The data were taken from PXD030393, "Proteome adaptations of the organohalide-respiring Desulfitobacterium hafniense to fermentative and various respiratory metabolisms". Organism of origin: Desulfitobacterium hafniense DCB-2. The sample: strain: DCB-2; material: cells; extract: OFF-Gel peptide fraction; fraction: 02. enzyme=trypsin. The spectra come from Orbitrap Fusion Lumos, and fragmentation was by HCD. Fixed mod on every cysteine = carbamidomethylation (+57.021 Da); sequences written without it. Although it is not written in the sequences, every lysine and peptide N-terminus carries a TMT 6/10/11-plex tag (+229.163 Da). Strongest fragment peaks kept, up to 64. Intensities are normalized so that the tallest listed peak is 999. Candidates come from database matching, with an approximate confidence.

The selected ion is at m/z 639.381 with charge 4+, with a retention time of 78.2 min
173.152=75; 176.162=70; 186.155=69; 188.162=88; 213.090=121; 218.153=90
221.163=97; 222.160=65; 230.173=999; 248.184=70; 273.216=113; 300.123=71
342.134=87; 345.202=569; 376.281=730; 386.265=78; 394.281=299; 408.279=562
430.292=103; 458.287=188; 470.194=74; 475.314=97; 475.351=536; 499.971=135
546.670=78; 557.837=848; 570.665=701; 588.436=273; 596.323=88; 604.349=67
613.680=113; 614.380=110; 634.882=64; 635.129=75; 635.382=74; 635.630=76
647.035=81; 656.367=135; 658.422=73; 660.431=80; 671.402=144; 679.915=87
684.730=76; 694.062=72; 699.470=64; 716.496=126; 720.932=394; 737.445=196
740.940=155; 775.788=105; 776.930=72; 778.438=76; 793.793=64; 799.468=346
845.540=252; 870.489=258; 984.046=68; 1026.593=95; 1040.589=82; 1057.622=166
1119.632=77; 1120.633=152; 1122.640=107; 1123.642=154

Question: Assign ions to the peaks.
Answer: 376.281 y1 +K, 475.351 y2 +V, 588.436 y3 +L, 716.496 y4 +Q, 845.540 y5 +E, 1057.622 y7 +PD, 720.932 y10^2 +LNR, 870.489 y13^2 +PSD, 737.445 y15^3 +LK, 345.202 b1 +D, 458.287 b2 +L, 408.279 b3^2 +K, 557.837 b6^2 +PSD, 614.380 b7^2 +L, 671.402 b8^2 +N, 499.971 b9^3 +R, 570.665 b11^3 +PD, 613.680 b12^3 +E, 984.046 b13^2 +Q, 656.367 b13^3, 1040.589 b14^2 +L, 694.062 b14^3, 699.470 y4-17, 740.940 b9-17^2, 430.292 a2, 634.882 precursor-18^4, 635.129 precursor-17^4, 213.090 internal PD, 300.123 internal PSD, 342.134 internal PDE, 470.194 internal PDEQ, 230.173 cleaved tag, 635.382 precursor-17^4 iso1, 635.630 precursor-17^4 iso2

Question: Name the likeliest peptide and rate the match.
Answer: DLKPSDLNRPDEQLVK
Estimated probability: 99%

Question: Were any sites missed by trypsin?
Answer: It has none.

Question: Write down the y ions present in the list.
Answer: y1, y2, y3, y4, y5, y7, y10, y13 and y15.

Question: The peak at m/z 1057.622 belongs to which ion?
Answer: m/z 1057.622 corresponds to y7, i.e. the last 7 residues (PDEQLVK), charge 1+.

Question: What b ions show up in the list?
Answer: b1, b2, b3, b6, b7, b8, b9, b11, b12, b13 and b14.